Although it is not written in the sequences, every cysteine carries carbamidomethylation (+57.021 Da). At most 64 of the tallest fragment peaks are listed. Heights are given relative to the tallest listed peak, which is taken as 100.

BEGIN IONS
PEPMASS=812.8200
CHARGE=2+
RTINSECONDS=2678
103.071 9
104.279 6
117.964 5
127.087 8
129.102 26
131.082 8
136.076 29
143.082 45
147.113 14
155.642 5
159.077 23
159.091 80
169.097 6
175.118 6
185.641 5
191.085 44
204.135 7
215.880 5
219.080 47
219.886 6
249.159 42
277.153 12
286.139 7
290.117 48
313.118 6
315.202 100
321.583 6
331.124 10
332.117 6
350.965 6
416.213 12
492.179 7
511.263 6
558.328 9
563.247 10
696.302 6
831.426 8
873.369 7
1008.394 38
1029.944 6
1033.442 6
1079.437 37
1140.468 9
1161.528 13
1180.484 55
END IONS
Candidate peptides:
1. SMAMSEDFVM[+15.9949]EM[+15.9949]GK, 75%
2. SMAM[+15.9949]SEDFVM[+15.9949]EMGK, 10%
3. SMAM[+15.9949]SEDFVMEM[+15.9949]GK, 5%
Protein match: Low-density lipoprotein receptor-related protein 2 (LRP2, P98164) | Protein positions: 4503-4516 | Protein's organism: Homo sapiens | Measured neutral mass: 1623.625 Da
Matched peaks for the leading candidate: 147.113 = y1, 204.135 = y2, 219.080 = b2, 290.117 = b3, 129.102 = y1-H2O, 416.213 = y4-CH4SO, 563.247 = y5-CH4SO, 191.085 = a2

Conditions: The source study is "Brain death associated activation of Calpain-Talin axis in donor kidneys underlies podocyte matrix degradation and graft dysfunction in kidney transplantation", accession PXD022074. Sample origin: Homo sapiens. Peptides were generated by digestion with trypsin. The instrument in this experiment was Q Exactive HF.